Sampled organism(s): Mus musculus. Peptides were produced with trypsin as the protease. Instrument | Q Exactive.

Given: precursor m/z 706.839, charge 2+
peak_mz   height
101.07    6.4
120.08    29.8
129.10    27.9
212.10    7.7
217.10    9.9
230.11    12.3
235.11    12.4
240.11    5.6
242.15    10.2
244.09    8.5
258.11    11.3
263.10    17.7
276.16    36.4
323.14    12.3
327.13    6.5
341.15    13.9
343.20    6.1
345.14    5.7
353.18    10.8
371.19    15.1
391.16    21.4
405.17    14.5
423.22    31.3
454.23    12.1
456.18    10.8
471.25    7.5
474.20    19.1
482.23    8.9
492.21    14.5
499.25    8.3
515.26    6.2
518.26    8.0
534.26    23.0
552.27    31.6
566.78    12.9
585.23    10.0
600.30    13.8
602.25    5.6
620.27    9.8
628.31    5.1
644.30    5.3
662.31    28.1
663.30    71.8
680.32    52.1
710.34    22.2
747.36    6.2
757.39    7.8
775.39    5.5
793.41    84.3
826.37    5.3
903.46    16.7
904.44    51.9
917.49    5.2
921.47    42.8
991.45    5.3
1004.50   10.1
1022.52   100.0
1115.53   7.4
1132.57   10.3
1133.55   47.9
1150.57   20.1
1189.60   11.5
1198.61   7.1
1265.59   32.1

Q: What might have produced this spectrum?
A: FDQTQIQEFKE
P(correct): 0.98
Alternative assignments: none in contention

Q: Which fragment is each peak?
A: 276.16 y(2), 423.22 y(3), 552.27 y(4), 680.32 y(5), 793.41 y(6), 921.47 y(7), 1022.52 y(8), 1150.57 y(9), 263.10 b(2), 391.16 b(3), 492.21 b(4), 620.27 b(5), 534.26 y(4)-H2O, 662.31 y(5)-H2O, 663.30 y(5)-NH3, 775.39 y(6)-H2O, 903.46 y(7)-H2O, 904.44 y(7)-NH3, 1004.50 y(8)-H2O, 1132.57 y(9)-H2O, 1133.55 y(9)-NH3, 566.78 y(9)-H2O(2+), 474.20 b(4)-H2O, 235.11 a(2), 212.10 int. QT-H2O, 230.11 int. QT, 242.15 int. QI, 244.09 int. DQ, 258.11 int. QE, 327.13 int. DQT-H2O, 343.20 int. TQI, 345.14 int. DQT, 353.18 int. IQE-H2O, 371.19 int. IQE, 499.25 int. QIQE, 518.26 int. IQEF, 101.07 Imm-Q, 120.08 Imm-F

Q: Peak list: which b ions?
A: b2, b3, b4 and b5.

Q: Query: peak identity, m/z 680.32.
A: Identity of m/z 680.32: y(5) - the last 5 residues (QEFKE), charge 1+.